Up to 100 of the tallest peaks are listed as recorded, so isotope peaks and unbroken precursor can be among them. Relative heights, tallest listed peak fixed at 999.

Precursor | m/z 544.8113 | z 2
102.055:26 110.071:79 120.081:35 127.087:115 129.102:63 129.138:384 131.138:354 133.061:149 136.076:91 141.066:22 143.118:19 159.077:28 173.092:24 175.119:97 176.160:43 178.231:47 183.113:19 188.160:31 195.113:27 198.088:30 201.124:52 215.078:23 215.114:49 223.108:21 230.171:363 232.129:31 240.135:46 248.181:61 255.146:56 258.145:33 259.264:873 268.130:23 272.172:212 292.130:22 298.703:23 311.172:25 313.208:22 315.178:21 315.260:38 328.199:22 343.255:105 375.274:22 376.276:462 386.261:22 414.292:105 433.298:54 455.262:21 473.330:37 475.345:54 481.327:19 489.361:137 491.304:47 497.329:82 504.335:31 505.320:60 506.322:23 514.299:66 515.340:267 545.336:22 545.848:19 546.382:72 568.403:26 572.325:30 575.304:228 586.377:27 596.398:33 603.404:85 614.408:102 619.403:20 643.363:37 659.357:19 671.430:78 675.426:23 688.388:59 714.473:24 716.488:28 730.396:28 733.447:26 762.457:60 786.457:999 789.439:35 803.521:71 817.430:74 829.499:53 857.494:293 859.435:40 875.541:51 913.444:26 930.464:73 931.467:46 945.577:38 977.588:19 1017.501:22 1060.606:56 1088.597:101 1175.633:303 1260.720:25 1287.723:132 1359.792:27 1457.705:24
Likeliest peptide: [TMT6plex]-IATVGDAVN
Estimated confidence: secure
Elemental formula: C44[13C]4H82N11[15N]O16
Calculated monoisotopic mass: 1087.6076 Da
Mass error: +0.4 ppm
Protein: Acyl carrier protein (acpA, P80643)
Position in protein: 63-71
Measured neutral mass: 1087.608 Da
Cleavage: one end was not made by the enzyme
Peak labels: 129.138 -> tag reporter, 131.138 -> tag reporter, 133.061 -> y1, 230.171 -> intact tag, 232.129 -> y2, 240.135 -> int. TVG-H2O, 258.145 -> int. TVG, 315.260 -> a1, 343.255 -> b1, 414.292 -> b2, 497.329 -> b3-H2O, 515.340 -> b3, 596.398 -> b4-H2O, 614.408 -> b4, 671.430 -> b5, 786.457 -> b6, 829.499 -> a7, 857.494 -> b7

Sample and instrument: organism=Bacillus subtilis PY79. Recorded for this sample: strain: PY79; material: mature spores; extract: high pH reversed-phase peptide fraction; fraction: 2. Proteolysis was carried out with trypsin. Acquisition was done on Orbitrap Fusion.